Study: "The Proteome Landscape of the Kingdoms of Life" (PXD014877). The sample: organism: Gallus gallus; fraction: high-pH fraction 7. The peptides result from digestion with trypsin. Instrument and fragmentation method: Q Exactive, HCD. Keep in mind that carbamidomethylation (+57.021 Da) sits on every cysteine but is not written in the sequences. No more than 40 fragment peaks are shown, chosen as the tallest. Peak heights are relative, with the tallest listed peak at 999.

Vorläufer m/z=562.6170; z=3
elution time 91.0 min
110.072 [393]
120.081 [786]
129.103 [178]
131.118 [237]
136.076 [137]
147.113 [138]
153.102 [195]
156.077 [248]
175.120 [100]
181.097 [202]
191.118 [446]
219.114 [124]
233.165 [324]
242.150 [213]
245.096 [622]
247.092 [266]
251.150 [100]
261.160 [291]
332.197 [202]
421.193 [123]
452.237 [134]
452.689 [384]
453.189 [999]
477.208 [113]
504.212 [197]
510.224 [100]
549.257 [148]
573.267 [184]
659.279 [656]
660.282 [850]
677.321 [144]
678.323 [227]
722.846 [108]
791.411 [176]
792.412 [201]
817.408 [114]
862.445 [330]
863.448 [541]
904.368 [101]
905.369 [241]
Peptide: LQWLHQQELSEM[Oxidation]K
Confidence: 0.90
Elemental formula: C74H116N20O23S
Monoisotopic mass: 1684.8243 Da
Precursor mass error: +2.9 ppm
Residues the ladder does not order: L1-Q2, W3-L4, H5-L9, S10-M12
Ions assigned:
110.072,imm(H)
129.103,y1-H2O
147.113,y1
242.150,b2
510.224,y4
573.267,y9++
722.846,y11++